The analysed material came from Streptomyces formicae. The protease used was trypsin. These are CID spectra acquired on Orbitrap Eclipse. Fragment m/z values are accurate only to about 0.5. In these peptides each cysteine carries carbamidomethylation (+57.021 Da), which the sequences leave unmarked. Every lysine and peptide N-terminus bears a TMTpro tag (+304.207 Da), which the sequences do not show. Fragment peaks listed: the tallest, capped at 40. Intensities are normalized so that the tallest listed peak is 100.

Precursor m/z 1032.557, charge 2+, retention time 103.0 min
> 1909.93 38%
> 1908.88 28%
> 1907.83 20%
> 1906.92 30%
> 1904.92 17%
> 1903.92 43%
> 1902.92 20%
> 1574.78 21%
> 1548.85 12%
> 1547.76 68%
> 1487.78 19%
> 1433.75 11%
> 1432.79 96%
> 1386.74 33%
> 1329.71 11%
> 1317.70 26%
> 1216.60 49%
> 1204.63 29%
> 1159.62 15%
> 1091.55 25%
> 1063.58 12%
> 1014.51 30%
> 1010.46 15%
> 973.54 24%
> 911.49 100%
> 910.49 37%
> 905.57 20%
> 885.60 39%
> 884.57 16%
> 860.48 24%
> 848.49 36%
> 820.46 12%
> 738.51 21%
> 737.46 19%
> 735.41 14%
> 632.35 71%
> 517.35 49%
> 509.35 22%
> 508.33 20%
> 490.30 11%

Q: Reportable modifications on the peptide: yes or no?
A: The answer is no.

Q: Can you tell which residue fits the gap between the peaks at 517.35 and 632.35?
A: The residue mass of aspartate (D) is 115.03, which matches the gap of 115.00.

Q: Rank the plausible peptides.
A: GQSTGLGWLLDDLTQR
Match probability: 0.99

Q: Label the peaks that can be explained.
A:
- y4, 517.35
- y5, 632.35
- y7, 860.48
- y8, 973.54
- y9, 1159.62
- y10, 1216.60
- y11, 1329.71
- y12, 1386.74
- y13, 1487.78
- y14, 1574.78
- b2, 490.30
- b5, 735.41
- b6, 848.49
- b7, 905.57
- b8, 1091.55
- b9, 1204.63
- b10, 1317.70
- b11, 1432.79
- b12, 1547.76
- a6, 820.46
- a8, 1063.58
- b11 M+1, 1433.75
- b12 M+1, 1548.85

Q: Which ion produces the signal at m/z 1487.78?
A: The signal at m/z 1487.78 corresponds to y13, namely the last 13 residues (TGLGWLLDDLTQR), charge 1+.